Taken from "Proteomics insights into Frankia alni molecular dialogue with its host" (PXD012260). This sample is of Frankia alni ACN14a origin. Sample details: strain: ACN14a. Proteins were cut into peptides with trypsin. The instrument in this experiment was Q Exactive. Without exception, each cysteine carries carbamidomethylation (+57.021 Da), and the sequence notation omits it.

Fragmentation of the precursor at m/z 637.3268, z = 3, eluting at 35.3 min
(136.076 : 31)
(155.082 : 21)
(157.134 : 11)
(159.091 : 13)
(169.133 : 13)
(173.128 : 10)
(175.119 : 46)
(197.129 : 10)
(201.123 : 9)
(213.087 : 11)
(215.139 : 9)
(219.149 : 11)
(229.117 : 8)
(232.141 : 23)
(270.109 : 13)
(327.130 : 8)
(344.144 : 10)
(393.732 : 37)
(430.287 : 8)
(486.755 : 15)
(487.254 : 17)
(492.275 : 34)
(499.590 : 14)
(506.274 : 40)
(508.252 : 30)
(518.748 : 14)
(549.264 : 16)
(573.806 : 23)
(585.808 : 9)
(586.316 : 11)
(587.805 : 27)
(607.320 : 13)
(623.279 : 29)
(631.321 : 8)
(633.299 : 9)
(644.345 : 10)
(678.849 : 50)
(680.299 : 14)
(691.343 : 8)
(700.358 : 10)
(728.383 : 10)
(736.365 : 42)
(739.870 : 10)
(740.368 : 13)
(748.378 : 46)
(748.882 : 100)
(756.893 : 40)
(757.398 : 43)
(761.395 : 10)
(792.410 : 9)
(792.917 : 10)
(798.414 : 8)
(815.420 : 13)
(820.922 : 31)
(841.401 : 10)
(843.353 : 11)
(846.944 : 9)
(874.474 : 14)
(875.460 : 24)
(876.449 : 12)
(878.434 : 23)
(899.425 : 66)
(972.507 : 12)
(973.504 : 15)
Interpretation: FVDRDKLHYIDFEGR - 0.90
Mods: none | Molecular formula: C87H128N24O25 | Calculated monoisotopic mass: 1908.9482 Da | Bond coverage: 9 of 14 | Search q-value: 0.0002 | Protein: FMNH2-utilizing oxygenase (FRAAL4885, Q0RG63)
Identified fragments:
(136.076 : 31) "immonium Y"
(155.082 : 21) "unassigned"
(157.134 : 11) "unassigned"
(159.091 : 13) "unassigned"
(169.133 : 13) "unassigned"
(173.128 : 10) "unassigned"
(175.119 : 46) "y1"
(197.129 : 10) "unassigned"
(201.123 : 9) "unassigned"
(213.087 : 11) "unassigned"
(215.139 : 9) "unassigned"
(219.149 : 11) "a2"
(229.117 : 8) "unassigned"
(232.141 : 23) "y2"
(270.109 : 13) "unassigned"
(327.130 : 8) "unassigned"
(344.144 : 10) "unassigned"
(393.732 : 37) "unassigned"
(430.287 : 8) "unassigned"
(486.755 : 15) "unassigned"
(487.254 : 17) "unassigned"
(492.275 : 34) "unassigned"
(499.590 : 14) "unassigned"
(506.274 : 40) "b8^2"
(508.252 : 30) "y4"
(518.748 : 14) "y8^2"
(549.264 : 16) "unassigned"
(573.806 : 23) "unassigned"
(585.808 : 9) "unassigned"
(586.316 : 11) "unassigned"
(587.805 : 27) "b9^2"
(607.320 : 13) "unassigned"
(623.279 : 29) "y5"
(631.321 : 8) "p-H2O^3"
(633.299 : 9) "b5"
(644.345 : 10) "b10^2"
(678.849 : 50) "unassigned"
(680.299 : 14) "unassigned"
(691.343 : 8) "unassigned"
(700.358 : 10) "unassigned"
(728.383 : 10) "unassigned"
(736.365 : 42) "y6"
(739.870 : 10) "unassigned"
(740.368 : 13) "unassigned"
(748.378 : 46) "unassigned"
(748.882 : 100) "unassigned"
(756.893 : 40) "unassigned"
(757.398 : 43) "unassigned"
(761.395 : 10) "b6"
(792.410 : 9) "unassigned"
(792.917 : 10) "unassigned"
(798.414 : 8) "unassigned"
(815.420 : 13) "unassigned"
(820.922 : 31) "unassigned"
(841.401 : 10) "unassigned"
(843.353 : 11) "unassigned"
(846.944 : 9) "unassigned"
(874.474 : 14) "b7"
(875.460 : 24) "unassigned"
(876.449 : 12) "unassigned"
(878.434 : 23) "unassigned"
(899.425 : 66) "y7"
(972.507 : 12) "unassigned"
(973.504 : 15) "unassigned"